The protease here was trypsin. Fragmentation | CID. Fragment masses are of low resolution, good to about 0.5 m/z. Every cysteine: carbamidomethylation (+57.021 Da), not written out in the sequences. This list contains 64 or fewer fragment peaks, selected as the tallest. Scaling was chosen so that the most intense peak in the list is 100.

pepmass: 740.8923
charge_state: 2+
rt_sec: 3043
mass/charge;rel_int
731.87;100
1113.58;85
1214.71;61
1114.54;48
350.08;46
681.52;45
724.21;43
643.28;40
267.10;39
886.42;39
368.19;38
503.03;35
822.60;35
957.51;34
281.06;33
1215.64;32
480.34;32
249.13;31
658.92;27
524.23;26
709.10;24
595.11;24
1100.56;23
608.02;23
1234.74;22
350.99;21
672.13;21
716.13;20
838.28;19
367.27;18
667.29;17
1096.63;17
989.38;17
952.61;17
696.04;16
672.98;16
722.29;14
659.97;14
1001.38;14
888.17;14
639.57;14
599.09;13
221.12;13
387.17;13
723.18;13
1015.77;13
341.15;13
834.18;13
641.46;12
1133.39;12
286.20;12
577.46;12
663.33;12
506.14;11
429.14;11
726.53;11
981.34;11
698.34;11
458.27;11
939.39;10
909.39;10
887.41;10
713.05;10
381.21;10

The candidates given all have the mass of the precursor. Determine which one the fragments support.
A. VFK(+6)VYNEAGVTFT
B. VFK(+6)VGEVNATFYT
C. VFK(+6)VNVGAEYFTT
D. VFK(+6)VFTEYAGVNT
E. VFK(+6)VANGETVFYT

It is A, VFK(+6)VYNEAGVTFT. Series b and y, matched ions: 18 for A, 7 for B, 11 for C, 7 for D and 8 for E.

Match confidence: 0.99
What each peak is: {"731.87": "prec-H2O++", "1113.58": "b10", "1214.71": "b11", "1114.54": "b10 isotope", "681.52": "b12++", "724.21": "y7", "643.28": "b5", "267.10": "y2", "886.42": "b7", "368.19": "y3", "957.51": "b8", "1215.64": "b11 isotope", "480.34": "b4", "249.13": "y2-H2O", "524.23": "y5", "1100.56": "y10", "1234.74": "y11", "838.28": "y8", "1096.63": "b10-NH3", "1001.38": "y9", "939.39": "b8-H2O", "887.41": "b7 isotope", "381.21": "b3"}